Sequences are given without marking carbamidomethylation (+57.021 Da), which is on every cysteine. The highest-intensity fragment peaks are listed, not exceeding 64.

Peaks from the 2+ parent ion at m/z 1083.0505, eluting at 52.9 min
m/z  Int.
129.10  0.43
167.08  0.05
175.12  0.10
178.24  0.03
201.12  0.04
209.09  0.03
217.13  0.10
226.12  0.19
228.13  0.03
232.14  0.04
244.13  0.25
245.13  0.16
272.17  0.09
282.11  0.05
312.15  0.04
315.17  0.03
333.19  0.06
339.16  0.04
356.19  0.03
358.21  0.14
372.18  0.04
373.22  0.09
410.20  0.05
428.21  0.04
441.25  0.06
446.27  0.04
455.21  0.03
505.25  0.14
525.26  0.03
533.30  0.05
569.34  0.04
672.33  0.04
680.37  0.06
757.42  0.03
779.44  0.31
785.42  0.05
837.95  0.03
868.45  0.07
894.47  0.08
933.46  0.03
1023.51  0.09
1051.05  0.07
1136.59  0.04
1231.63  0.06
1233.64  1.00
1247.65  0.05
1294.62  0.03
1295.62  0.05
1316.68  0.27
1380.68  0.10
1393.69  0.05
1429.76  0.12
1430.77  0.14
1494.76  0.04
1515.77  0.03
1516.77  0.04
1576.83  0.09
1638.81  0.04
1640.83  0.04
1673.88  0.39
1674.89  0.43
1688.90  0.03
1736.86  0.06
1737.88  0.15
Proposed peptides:
- ATDK[Formyl]PFLMPIEDVFSITGR (prob. 55%)
- [Formyl]-ATDKPFLMPIEDVFSITGR (prob. 20%)
- none of these (prob. 25%)
Peaks accounted for, taking the likeliest candidate: y1 +R (175.12), y2 +G (232.14), y3 +T (333.19), y4 +I (446.27), y5 +S (533.30), y6 +F (680.37), y7 +V (779.44), y8 +D (894.47), y9 +E (1023.51), y10 +I (1136.59), y11 +P (1233.64), int PFL (358.21), int PIED (455.21)

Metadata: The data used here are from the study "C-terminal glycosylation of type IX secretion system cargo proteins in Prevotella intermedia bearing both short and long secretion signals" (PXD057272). Sample species: Prevotella intermedia ATCC 25611 = DSM 20706. Recorded for this sample: strain: ATCC 25611; medium: brain-heart infusion and tryptic soy broth with hemin, vitamin K and cysteine; time: 24 h growth. The protease here was trypsin. The mass spectrometer was Orbitrap Fusion Lumos.